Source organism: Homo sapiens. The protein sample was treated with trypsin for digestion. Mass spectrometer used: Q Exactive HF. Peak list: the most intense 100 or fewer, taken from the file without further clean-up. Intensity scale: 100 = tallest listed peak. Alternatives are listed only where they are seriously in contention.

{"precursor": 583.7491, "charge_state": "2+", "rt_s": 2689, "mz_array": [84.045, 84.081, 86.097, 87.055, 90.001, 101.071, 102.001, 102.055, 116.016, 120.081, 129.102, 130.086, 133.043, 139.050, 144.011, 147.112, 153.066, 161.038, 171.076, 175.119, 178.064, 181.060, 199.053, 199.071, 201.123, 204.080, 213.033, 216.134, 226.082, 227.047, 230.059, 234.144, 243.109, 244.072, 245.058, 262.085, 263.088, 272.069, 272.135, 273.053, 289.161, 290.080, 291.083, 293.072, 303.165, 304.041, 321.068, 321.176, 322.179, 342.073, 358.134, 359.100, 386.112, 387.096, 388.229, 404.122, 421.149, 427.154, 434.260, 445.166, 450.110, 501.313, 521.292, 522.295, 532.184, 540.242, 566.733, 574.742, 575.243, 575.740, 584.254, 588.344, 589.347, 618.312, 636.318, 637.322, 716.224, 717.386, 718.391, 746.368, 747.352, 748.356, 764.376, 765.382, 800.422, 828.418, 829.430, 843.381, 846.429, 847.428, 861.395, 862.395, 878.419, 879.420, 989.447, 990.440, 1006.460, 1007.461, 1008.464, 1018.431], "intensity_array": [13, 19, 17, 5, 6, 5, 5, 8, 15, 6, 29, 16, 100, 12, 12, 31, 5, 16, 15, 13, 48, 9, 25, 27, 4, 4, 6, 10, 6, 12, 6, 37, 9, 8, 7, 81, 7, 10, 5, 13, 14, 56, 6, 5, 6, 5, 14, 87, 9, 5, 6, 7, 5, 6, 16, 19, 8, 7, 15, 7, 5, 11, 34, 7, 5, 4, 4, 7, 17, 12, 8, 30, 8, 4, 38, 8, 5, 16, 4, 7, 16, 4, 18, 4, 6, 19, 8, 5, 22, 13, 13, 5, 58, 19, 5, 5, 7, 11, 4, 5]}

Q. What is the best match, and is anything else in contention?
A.
1) C(+57.02)C(+57.02)T(+27.99)ESLVNR (confidence 90%)

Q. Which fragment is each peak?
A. 133.043 a1, 588.344 y5, 846.429 y7, 828.418 y7-H2O, 86.097 immonium L/I, 388.229 y3, 717.386 y6, 289.161 y2, 321.068 b2, 847.428 y7 13C, 175.119 y1, 84.045 immonium E-H2O, 501.313 y4, 589.347 y5 13C, 102.055 immonium E, 574.742 precursor-H2O 2+, 1006.460 y8, 293.072 a2, 450.110 b3, 87.055 immonium N, 272.135 y2-NH3, 718.391 y6 13C

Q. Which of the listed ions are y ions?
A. y1, y2, y3, y4, y5, y6, y7 and y8.

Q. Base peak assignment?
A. m/z 133.043 is a1: the first residue (C), charge 1+, minus CO.

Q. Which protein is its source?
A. Albumin (ALB, P02768), residues 500 to 508 (shared; other genes: 1).